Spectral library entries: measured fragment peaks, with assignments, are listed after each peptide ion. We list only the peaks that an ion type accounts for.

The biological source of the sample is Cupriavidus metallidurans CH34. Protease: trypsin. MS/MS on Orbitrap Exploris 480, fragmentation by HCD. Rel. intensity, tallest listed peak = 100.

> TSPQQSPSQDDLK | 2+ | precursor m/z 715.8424
226.118 100 (int PQ); 802.393 79 (y7); 889.424 70 (y8); 1000.457 49 (y9-NH3); 621.800 47 (y11++);
354.177 35 (int PQQ); 260.196 30 (y2); 1017.483 29 (y9); 198.123 26 (int PQ-CO); 613.292 25 (y11-NH3++);
1128.517 20 (y10-NH3); 543.202 19 (int PSQDD); 441.208 19 (int SPQQ); 161.092 16 (a2); 999.469 15 (y9-H2O);
1242.597 14 (y11); 564.271 13 (y10-H2O++); 189.086 12 (b2); 705.342 11 (y6); 375.222 11 (y3);
490.249 10 (y4); 1145.540 7 (y10); 612.799 6 (y11-H2O++); 401.701 6 (y7++); 313.150 6 (int SPQ);
216.098 5 (int QS)
ID confidence: 0.99

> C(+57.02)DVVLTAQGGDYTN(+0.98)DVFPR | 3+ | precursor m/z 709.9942
849.409 100 (y7); 375.131 97 (b3); 175.118 87 (y1); 1241.541 69 (y11); 518.308 67 (y4);
272.171 62 (y2); 748.365 58 (y6); 419.240 57 (y3); 276.065 48 (b2); 633.328 48 (y5);
1012.484 41 (y8); 197.129 40 (int LT-H2O); 474.202 38 (b4); 215.139 32 (int LT); 314.172 25 (int DVV);
255.145 24 (y2-NH3)
ID confidence: 0.99